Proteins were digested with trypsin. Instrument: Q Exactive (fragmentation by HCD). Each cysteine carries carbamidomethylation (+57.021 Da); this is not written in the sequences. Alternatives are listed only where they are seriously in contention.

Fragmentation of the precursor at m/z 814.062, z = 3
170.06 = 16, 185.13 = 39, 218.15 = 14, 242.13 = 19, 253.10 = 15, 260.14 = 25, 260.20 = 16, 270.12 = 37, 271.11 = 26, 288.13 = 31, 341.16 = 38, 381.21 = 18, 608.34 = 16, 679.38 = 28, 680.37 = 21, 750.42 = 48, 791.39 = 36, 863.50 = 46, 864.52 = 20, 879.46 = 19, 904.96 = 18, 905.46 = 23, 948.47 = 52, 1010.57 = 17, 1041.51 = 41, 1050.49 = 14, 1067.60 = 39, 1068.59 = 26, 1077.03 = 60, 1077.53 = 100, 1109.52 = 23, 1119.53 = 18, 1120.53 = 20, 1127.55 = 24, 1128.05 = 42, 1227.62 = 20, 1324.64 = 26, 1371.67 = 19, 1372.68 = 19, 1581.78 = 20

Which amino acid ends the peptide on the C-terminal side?
It is lysine (K).

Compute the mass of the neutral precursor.
It comes to 2439.164 Da, via (m/z − 1.00728) × 3.

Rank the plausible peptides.
WTAWSNLGSISKDDAQEQYIK (0.99)

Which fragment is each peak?
| m/z | ion |
|---|---|
| 260.20 | y2 +IK |
| 879.46 | y7 |
| 1109.52 | y9 +DD |
| 1324.64 | y11 +SK |
| 1581.78 | y14 +GSI |
| 791.39 | y14(2+) |
| 904.96 | y16(2+) +NL |
| 948.47 | y17(2+) +S |
| 1041.51 | y18(2+) +W |
| 1077.03 | y19(2+) +A |
| 1127.55 | y20(2+) +T |
| 288.13 | b2 +WT |
| 270.12 | b2-18 |
| 341.16 | b3-18 |
| 260.14 | a2 |
| 905.46 | y16(2+)+i |
| 1077.53 | y19(2+)+i |
| 1128.05 | y20(2+)+i |

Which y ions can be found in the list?
y2, y7, y9, y11, y14, y16, y17, y18, y19 and y20.

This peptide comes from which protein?
Delta(3),Delta(2)-enoyl-CoA isomerase (NEMVEDRAFT_v1g194333, A7SWU2), residues 89 to 109.

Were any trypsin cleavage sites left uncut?
Uncut after K12; total 1.

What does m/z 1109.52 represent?
m/z 1109.52 corresponds to y9, i.e. the last 9 residues (DDAQEQYIK), charge 1+.